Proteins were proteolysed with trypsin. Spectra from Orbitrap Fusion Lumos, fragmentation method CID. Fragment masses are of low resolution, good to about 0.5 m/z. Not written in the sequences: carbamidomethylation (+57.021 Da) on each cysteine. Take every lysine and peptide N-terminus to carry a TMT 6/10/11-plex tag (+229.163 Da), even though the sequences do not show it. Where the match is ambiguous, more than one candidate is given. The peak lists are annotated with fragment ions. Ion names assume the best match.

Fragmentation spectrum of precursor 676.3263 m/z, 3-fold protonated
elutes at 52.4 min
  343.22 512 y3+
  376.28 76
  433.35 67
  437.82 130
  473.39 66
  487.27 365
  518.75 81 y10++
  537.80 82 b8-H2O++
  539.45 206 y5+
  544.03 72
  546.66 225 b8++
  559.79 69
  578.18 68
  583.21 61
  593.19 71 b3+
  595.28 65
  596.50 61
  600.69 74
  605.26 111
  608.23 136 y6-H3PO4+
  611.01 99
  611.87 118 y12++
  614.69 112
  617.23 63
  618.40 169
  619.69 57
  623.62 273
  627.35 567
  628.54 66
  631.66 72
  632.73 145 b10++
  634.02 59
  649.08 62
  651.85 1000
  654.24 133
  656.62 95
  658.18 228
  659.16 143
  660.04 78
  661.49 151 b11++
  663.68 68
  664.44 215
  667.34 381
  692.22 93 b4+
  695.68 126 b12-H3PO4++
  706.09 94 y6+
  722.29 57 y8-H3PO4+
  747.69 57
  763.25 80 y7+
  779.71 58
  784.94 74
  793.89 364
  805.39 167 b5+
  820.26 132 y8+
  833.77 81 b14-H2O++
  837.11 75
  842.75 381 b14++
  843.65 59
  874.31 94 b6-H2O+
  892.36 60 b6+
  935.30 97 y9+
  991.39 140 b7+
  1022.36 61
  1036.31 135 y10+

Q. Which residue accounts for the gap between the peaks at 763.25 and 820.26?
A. A difference of 57.01 is observed; it matches glycine (G), residue mass 57.02.

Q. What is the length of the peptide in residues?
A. 17 amino acid residues.

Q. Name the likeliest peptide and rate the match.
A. SM(+15.99)EVLSVTDGGS(+79.97)PVPAR
How sure: 99%
Could also be: none

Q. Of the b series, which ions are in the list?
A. b3, b4, b5, b6, b7, b8, b10, b11 and b14.